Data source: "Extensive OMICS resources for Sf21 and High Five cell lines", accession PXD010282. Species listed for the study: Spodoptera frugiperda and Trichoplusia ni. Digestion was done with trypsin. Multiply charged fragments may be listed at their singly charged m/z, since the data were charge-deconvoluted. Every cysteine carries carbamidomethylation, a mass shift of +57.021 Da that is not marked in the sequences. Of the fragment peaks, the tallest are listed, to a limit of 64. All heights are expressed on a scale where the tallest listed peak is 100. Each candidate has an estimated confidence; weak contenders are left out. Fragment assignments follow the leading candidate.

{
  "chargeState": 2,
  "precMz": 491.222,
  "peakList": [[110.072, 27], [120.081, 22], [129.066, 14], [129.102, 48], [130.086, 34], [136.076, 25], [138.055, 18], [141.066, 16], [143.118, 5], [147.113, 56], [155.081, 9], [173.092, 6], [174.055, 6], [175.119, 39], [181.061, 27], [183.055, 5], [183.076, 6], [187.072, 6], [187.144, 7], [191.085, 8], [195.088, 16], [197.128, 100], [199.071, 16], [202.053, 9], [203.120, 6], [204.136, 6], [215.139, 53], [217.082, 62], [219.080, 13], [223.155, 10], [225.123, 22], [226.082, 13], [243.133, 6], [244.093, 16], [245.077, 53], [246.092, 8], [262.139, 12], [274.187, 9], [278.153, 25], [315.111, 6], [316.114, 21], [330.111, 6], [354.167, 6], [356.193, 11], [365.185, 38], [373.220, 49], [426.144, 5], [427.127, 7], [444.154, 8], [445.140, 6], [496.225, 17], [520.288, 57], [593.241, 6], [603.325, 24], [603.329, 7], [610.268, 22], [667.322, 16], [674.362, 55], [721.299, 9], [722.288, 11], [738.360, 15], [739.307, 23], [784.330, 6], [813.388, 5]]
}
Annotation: y1 at 147.113 | y2 at 278.153 | y3 at 365.185 | y4 at 496.225 | y5 at 610.268 | y6 at 739.307 | b2 at 243.133 | y1-H2O at 129.102 | y1-NH3 at 130.086 | y5-NH3 at 593.241 | y6-H2O at 721.299 | y6-NH3 at 722.288 | b2-H2O at 225.123 | b3-H2O at 354.167 | a2 at 215.139
Ranked matches: {"ELENMSMK": "99%"}
Modifications: none | Calculated monoisotopic mass: 980.4307 Da | Backbone bonds with an ion: 6 of 7 | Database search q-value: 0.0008